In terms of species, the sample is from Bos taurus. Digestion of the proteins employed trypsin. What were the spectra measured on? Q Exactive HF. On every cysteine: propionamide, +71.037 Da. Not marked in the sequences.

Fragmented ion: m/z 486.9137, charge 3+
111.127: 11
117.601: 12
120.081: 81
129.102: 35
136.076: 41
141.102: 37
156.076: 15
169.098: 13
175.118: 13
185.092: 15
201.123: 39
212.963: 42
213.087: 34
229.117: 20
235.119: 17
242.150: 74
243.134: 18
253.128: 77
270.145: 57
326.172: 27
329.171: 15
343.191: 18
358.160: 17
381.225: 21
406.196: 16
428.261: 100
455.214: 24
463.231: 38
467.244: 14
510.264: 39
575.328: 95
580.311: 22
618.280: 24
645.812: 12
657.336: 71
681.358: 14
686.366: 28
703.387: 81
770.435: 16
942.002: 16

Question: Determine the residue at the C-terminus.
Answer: H, histidine.

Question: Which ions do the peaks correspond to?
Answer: y1+ +H at 156.076 | y2+ +P at 253.128 | y3+ +K at 381.225 | y4+ +E at 510.264 | y5+ +F at 657.336 | y5++ at 329.171 | y7++ +YL at 467.244 | y10++ +DLE at 645.812 | y11+++ +P at 463.231 | b2+ +AP at 169.098 | y2-H2O+ at 235.119 | a2+ at 141.102 | int(PDL) at 326.172 | int(DLE) at 358.160 | int(LEY) at 406.196 | int(PDLE) at 455.214 | int(PDLEY) at 618.280 | imm. F at 120.081 | imm. Y at 136.076

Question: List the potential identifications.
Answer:
1. APDLEYLFEKPH (near certain, 99%)